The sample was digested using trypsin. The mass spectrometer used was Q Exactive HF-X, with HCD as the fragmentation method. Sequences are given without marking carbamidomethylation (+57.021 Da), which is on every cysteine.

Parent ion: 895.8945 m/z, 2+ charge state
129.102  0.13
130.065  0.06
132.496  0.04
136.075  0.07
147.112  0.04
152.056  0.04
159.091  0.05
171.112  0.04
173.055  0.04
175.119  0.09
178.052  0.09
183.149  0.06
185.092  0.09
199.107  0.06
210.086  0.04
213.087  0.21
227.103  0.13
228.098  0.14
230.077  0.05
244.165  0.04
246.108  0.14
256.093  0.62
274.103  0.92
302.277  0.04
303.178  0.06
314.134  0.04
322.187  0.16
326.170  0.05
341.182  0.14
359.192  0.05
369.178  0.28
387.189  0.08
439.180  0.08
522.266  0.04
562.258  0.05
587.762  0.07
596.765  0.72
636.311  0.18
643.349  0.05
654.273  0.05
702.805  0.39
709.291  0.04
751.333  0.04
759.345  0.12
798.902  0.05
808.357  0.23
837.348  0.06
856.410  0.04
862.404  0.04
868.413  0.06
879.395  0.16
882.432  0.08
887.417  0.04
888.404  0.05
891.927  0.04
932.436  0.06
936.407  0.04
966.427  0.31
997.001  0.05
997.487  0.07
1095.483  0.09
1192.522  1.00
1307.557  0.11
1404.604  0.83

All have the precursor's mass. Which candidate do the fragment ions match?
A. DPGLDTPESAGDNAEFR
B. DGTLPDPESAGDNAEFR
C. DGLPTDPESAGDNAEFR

Choice B, DGTLPDPESAGDNAEFR. The b and y ions that match come to 12 for A, 18 for B and 14 for C.

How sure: near certain
Identified fragments:
- 175.119: y1
- 322.187: y2
- 522.266: y4
- 636.311: y5
- 751.333: y6
- 808.357: y7
- 879.395: y8
- 966.427: y9
- 1192.522: y11
- 596.765: y11++
- 1307.557: y12
- 654.273: y12++
- 1404.604: y13
- 702.805: y13++
- 759.345: y14++
- 173.055: b2
- 274.103: b3
- 387.189: b4
- 587.762: y11-H2O++
- 256.093: b3-H2O
- 369.178: b4-H2O
- 246.108: a3
- 359.192: a4
- 185.092: internal PD-CO
- 199.107: internal PE-CO
- 213.087: internal PD
- 227.103: internal PE
- 230.077: internal DN
- 314.134: internal PES
- 326.170: internal LPD
- 439.180: internal PDPE